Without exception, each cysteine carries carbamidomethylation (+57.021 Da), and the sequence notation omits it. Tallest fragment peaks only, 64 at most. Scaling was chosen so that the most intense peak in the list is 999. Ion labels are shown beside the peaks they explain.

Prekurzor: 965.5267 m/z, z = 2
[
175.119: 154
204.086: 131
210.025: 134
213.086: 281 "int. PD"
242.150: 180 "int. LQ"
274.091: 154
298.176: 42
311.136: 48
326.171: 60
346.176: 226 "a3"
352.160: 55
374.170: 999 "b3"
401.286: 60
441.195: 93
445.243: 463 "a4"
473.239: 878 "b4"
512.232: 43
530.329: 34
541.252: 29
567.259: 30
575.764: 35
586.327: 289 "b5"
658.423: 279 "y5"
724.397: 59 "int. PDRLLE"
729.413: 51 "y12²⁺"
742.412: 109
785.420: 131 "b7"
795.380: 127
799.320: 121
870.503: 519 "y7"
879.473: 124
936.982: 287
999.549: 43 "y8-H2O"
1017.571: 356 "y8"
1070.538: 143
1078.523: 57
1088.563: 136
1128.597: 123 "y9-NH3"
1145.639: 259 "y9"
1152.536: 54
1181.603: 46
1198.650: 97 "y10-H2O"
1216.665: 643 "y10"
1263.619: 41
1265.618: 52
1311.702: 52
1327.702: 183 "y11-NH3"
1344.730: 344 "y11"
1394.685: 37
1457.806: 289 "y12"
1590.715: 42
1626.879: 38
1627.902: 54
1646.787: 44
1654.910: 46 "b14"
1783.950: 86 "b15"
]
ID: [-17.0265]-QYVVLQAQFPDRLLEK (confidence 99%)
Monoisotopic mass: 1929.0360 Da | Matched intensity: 72% | Bond coverage: 10 of 15 | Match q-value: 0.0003

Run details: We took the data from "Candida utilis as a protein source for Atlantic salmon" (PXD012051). The sample was sourced from Salmo salar. The digestion used trypsin. Which instrument? Q Exactive.